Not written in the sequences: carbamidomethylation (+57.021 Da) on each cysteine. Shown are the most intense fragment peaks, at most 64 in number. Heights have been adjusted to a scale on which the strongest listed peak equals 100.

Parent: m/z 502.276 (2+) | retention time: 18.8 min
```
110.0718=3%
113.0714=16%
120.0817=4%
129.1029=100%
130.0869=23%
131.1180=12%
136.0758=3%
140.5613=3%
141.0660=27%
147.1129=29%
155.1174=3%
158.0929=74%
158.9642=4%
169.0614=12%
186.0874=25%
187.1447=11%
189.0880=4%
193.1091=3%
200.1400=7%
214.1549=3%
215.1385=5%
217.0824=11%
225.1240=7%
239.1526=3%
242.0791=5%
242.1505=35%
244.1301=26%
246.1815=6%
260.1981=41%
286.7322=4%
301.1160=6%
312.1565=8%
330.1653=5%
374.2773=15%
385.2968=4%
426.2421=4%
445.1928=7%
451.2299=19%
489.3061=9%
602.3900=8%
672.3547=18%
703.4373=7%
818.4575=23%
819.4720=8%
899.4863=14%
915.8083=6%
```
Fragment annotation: 147.1129 -> y1, 246.1815 -> y2, 374.2773 -> y3, 489.3061 -> y4, 602.3900 -> y5, 703.4373 -> y6, 818.4575 -> y7, 186.0874 -> b2, 301.1160 -> b3, 129.1029 -> y1-H2O, 130.0869 -> y1-NH3, 169.0614 -> b2-NH3, 158.0929 -> a2, 312.1565 -> int. DTL-H2O, 330.1653 -> int. DTL, 445.1928 -> int. DTLD
Proposed sequence: NADTLDKVK - confident, 99%
PTMs: none; Formula: C42H74N12O16; Calculated mass: 1002.5346 Da; Matched intensity: 53%; Cleavages seen: 7 of 8; Source protein: TrkA N-terminal domain protein (FUT82_11410, A0A0B7GW98); Stretches of unproven order: N1-A2

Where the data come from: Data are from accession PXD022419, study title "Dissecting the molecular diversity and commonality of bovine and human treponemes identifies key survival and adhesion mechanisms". Experimental condition: material: cell pellet. Proteolysis: trypsin. The data come from Q Exactive.